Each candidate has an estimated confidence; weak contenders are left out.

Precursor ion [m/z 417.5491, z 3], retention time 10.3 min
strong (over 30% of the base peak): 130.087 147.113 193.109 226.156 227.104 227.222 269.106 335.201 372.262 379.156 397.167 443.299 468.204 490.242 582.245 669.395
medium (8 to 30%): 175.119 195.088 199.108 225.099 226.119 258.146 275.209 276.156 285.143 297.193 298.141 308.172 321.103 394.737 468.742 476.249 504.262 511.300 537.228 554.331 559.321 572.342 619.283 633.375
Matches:
1. HMQANPEAPKK: very strong
Mods: none; Formula: C53H87N17O16S; Theoretical neutral mass: 1249.6237 Da; Matched intensity: 65%; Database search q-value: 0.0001; From protein: Ras suppressor protein 1 (rsu1, A0A8M9PGI2); Position in protein: 256-266
Peaks accounted for: y1-NH3 at 130.087, y1 at 147.113, PE-CO internal at 199.108, PK internal at 226.156, PE internal at 227.104, b2 at 269.106, y2 at 275.209, APK internal at 297.193, PEA internal at 298.141, y6^2+ at 335.201, y3 at 372.262, b3-H2O at 379.156, b3 at 397.167, y4 at 443.299, b4 at 468.204, y5-H2O at 554.331, y5 at 572.342, b5 at 582.245, y6 at 669.395

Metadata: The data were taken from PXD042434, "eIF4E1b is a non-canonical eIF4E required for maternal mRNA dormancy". Sample organism: Danio rerio. Proteins were digested with trypsin. Fragmentation = HCD.